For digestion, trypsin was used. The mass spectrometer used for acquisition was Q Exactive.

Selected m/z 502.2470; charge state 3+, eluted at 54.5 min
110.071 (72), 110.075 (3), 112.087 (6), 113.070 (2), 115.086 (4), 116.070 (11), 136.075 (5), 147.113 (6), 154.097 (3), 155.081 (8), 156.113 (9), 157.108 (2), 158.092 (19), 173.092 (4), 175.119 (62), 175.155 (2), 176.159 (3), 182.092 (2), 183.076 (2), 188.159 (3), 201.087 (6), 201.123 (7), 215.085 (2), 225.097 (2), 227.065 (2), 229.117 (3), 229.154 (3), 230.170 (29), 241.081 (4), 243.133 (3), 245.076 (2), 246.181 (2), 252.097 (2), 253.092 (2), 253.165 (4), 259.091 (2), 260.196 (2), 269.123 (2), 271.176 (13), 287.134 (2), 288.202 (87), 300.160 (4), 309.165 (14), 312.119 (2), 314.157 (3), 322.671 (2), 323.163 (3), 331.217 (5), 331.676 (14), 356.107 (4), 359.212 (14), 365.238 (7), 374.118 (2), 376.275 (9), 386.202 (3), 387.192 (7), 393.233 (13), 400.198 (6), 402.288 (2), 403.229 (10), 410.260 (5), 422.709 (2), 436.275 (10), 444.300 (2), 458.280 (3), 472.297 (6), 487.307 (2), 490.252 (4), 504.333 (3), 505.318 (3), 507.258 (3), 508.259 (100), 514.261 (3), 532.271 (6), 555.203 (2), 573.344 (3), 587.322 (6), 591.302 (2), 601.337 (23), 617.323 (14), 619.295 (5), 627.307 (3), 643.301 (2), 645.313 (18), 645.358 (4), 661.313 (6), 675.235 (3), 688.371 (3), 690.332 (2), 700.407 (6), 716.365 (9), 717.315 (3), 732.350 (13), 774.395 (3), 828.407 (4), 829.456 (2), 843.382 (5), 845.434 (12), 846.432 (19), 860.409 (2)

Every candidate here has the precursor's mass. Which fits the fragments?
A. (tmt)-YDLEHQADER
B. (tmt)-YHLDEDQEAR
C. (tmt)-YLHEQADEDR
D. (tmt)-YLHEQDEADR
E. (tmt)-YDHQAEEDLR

Choose E, (tmt)-YDHQAEEDLR. Matches (b and y ions) = 3 for A, 2 for B, 2 for C, 3 for D and 13 for E.

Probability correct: 0.99
Assigned peaks: 175.119: y1; 288.202: y2; 403.229: y3; 532.271: y4; 661.313: y5; 732.350: y6; 860.409: y7; 393.233: b1; 508.259: b2; 645.313: b3; 323.163: b3^2+; 387.192: b4^2+; 422.709: b5^2+; 157.108: y1-H2O; 158.092: y1-NH3; 271.176: y2-NH3; 386.202: y3-NH3; 514.261: y4-H2O; 643.301: y5-H2O; 843.382: y7-NH3; 490.252: b2-H2O; 627.307: b3-H2O; 314.157: b3-H2O^2+; 365.238: a1; 617.323: a3; 173.092: int. AE-CO; 183.076: int. AE-H2O; 201.087: int. AE; 201.123: int. DL-CO; 225.097: int. DH-CO; 227.065: int. ED-H2O; 229.117: int. DL; 241.081: int. EE-H2O; 245.076: int. ED; 253.092: int. DH; 259.091: int. EE; 356.107: int. EED-H2O; 374.118: int. EED; 110.071: imm. H; 112.087: imm. R-NH3; 136.075: imm. Y; 230.170: tag ion